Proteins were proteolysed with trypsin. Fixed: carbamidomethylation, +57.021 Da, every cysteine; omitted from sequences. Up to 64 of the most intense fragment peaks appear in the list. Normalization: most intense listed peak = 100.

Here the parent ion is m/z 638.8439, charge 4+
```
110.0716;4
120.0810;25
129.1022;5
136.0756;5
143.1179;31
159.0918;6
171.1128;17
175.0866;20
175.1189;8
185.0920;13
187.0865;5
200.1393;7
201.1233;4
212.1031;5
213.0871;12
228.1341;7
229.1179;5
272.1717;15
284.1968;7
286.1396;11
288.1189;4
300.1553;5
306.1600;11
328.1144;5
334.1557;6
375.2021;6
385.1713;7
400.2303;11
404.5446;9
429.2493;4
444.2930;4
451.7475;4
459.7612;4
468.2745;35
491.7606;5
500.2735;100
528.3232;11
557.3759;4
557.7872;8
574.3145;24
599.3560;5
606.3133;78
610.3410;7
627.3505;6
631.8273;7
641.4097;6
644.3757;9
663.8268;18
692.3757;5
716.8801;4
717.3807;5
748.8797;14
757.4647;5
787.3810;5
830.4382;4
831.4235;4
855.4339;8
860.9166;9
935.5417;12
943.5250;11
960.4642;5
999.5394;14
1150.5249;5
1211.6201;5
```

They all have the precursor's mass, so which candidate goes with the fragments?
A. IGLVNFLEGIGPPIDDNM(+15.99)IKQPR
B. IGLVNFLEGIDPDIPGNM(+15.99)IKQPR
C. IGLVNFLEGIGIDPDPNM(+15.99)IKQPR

Answer C: IGLVNFLEGIGIDPDPNM(+15.99)IKQPR.

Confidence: secure, 99%
Fragment matches:
120.0810,imm F
143.1179,a2
171.1128,b2
175.1189,y1
185.0920,internal DP-CO
201.1233,internal ID-CO
212.1031,internal PN
213.0871,internal DP
228.1341,internal GIG
229.1179,internal ID
272.1717,y2
284.1968,b3
286.1396,internal GID
300.1553,internal LEG
328.1144,internal DPD
375.2021,internal NFL
400.2303,y3
404.5446,y10 3+
451.7475,y7 2+
468.2745,y8-CH4SO 2+
491.7606,y8-NH3 2+
500.2735,y8 2+
528.3232,y4
557.7872,y9 2+
574.3145,y10-CH4SO 2+
606.3133,y10 2+
627.3505,b6-NH3
631.8273,y11-CH4SO 2+
641.4097,y5
644.3757,b6
663.8268,y11 2+
716.8801,y13-CH4SO 2+
717.3807,y13-CH4SO 2+ isotope
748.8797,y13 2+
757.4647,b7
935.5417,y8-CH4SO
943.5250,b9
999.5394,y8
1211.6201,y10